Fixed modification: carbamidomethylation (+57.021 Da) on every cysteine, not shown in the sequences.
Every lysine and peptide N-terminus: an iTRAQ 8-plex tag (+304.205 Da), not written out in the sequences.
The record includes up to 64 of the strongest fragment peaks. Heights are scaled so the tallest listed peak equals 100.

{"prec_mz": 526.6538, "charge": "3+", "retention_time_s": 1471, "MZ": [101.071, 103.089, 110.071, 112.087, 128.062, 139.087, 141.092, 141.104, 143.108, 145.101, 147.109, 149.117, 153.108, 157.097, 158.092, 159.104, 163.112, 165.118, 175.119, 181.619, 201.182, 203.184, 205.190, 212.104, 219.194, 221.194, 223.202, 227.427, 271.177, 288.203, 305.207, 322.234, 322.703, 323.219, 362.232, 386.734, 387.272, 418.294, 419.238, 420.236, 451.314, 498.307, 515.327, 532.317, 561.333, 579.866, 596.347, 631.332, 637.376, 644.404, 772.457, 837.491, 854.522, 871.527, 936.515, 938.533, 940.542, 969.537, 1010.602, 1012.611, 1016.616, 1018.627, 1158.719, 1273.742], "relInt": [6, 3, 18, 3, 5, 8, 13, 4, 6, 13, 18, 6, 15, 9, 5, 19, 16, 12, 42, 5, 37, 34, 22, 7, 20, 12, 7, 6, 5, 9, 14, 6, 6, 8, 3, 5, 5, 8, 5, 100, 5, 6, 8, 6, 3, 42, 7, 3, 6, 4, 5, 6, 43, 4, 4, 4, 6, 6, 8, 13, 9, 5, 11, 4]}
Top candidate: DPNKQVIR (0.99)
Modified residues: only the fixed ones
Elemental formula: C55[13C]14H120N20[15N]2O19
Precursor error: -7.3 ppm
Share of listed intensity explained: 37%
Protein: Eukaryotic translation initiation factor 3 subunit D (EIF3D, A0A452EBA0)
Protein positions: 511-518
Precursor neutral mass: 1576.940 Da
Stretches of unproven order: P2-N3
Peak identities: 175.12 y1, 288.20 y2, 387.27 y3, 515.33 y4, 1158.72 y7, 579.87 y7^2, 420.24 b1, 631.33 b3, 532.32 b4^2, 596.35 b5^2, 158.09 y1-NH3, 271.18 y2-NH3, 498.31 y4-NH3, 1273.74 b6-NH3, 637.38 b6-NH3^2, 644.40 int PNK, 772.46 int PNKQ, 871.53 int PNKQV, 101.07 imm. Q, 112.09 imm. R-NH3

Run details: Taxon: Capra hircus. Experimental condition: strain: Anhui white goat; material: ovary; itraq mix: prepubertal and pubertal ovaries. Digestion was done with trypsin. Acquisition instrument: Q Exactive HF.